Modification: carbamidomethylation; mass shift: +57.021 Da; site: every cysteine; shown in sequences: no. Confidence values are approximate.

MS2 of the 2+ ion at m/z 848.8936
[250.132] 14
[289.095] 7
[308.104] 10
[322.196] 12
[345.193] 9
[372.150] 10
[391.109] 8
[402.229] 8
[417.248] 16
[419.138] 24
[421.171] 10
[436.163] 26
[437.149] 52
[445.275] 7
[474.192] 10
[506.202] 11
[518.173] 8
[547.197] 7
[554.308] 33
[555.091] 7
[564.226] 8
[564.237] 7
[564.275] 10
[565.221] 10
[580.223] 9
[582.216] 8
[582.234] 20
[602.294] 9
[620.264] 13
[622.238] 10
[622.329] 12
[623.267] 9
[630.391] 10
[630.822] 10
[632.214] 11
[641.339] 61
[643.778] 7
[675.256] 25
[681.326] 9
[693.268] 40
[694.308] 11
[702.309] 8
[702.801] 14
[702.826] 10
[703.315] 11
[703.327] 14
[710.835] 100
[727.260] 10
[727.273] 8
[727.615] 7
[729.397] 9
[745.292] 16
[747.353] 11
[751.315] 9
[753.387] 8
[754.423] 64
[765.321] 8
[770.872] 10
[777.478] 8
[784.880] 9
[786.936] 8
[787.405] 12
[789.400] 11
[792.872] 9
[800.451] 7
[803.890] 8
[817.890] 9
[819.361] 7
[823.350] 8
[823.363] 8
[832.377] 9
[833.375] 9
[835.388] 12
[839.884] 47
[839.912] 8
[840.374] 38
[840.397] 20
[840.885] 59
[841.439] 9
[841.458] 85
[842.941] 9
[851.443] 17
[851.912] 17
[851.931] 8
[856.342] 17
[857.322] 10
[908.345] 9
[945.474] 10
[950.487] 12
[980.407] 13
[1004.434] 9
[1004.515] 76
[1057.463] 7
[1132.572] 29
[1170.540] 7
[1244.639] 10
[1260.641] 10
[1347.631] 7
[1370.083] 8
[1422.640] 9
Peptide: EFCQQYSLSHELR, probability 99%
Modified residues: only the fixed ones | Chemical formula: C73H109N21O24S | Mass error: +3.0 ppm | Bond coverage: 9 of 12 | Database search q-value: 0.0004 | Residues the ladder does not order: E1-F2, E11-R13
Fragment assignments:
- y_11^2, 710.835
- y_7, 841.458
- y_8, 1004.515
- y_6, 754.423
- y_5, 641.339
- b_3, 437.149
- prec-18^2, 839.884
- b_5, 693.268
- prec-17^2, 840.374
- y_4, 554.308
- y_9, 1132.572
- internal FCQ, 436.163
- b_5-18, 675.256
- b_3-18, 419.138
- b_6, 856.342
- y_3, 417.248
- y_10^2, 630.822
- y_10, 1260.641
- internal CQQY, 580.223
- internal FCQQ, 564.226
- b_4-18, 547.197

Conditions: Species sampled: Adineta vaga. Sample details: material: whole animal soluble protein extract. Enzyme used for proteolysis: trypsin. Spectrometer: timsTOF Pro.